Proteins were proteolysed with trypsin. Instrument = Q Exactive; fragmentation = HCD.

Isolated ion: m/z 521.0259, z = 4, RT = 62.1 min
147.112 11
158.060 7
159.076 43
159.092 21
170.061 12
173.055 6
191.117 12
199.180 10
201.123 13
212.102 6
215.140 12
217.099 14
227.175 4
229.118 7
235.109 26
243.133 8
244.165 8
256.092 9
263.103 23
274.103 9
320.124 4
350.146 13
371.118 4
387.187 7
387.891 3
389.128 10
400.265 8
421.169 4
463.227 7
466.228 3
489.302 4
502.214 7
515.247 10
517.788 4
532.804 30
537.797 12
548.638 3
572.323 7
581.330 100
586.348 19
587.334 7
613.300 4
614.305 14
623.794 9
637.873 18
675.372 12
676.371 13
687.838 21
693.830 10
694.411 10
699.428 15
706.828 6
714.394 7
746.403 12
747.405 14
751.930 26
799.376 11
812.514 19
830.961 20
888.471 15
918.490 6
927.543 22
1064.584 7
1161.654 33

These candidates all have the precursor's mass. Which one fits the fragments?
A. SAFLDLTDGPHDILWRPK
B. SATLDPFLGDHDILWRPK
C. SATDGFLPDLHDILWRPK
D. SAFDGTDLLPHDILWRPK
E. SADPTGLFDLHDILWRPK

Answer: D

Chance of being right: 99%
Peak labels: 147.112 y1; 159.076 b2; 159.092 imm W; 173.055 DG internal; 199.180 LL-CO internal; 201.123 DL-CO internal; 227.175 LL internal; 229.118 DL internal; 235.109 FD-CO internal; 244.165 y2; 256.092 DGT-H2O internal; 263.103 FD internal; 274.103 DGT internal; 320.124 FDG internal; 350.146 PHD internal; 387.187 GTDL internal; 387.891 y9³⁺; 389.128 DGTD internal; 400.265 y3; 421.169 b4; 463.227 LPHD internal; 532.804 y8²⁺; 572.323 y9-H2O²⁺; 581.330 y9²⁺; 586.348 y4; 637.873 y10²⁺; 694.411 y11²⁺; 699.428 y5; 751.930 y12²⁺; 812.514 y6; 830.961 y14²⁺; 888.471 y15²⁺; 927.543 y7; 1064.584 y8; 1161.654 y9